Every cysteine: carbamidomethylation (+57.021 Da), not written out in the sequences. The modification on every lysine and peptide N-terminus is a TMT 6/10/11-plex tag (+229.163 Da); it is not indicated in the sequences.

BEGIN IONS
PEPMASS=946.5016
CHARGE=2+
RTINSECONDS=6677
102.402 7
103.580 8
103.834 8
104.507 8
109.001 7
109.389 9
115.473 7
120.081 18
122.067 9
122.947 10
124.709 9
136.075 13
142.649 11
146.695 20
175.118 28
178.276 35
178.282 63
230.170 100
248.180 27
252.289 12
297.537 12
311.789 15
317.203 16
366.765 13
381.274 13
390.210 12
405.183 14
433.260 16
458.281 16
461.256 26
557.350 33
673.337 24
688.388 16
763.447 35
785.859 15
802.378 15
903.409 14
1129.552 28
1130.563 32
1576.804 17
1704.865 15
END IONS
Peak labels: y1 +R at 175.12, y7 at 763.45, b1 +S at 317.20, b3 +GS at 461.26, b5 +PD at 673.34, b6 +E at 802.38, b9 +LVD at 1129.55, a3 at 433.26, imm(F) at 120.08, tag ion at 230.17, b9 13C at 1130.56
Peptide: SGSPDELVDLFGISAR
Match confidence: fairly confident
Other possibilities: none
Modified residues: only the fixed ones; Theoretical neutral mass: 1890.9890 Da; Cleavages seen: 6 of 15; Precursor neutral mass: 1890.989 Da; Order not fixed by the main ion series: G2-S3, P4-D5, L7-D9, L10-A15

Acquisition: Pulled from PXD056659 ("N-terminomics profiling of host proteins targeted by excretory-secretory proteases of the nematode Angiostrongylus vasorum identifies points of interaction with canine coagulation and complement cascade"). The study covers Canis lupus familiaris and Angiostrongylus vasorum. Experimental condition: material: serum; health: healthy; tmt channels: Angiostrongylus vasorum ESP-treated and PBS control, 5 dogs each; extract: post-polymer N-terminal peptides (TAILS). The proteins were cleaved with trypsin. Run on Orbitrap Fusion Lumos, fragmented with HCD.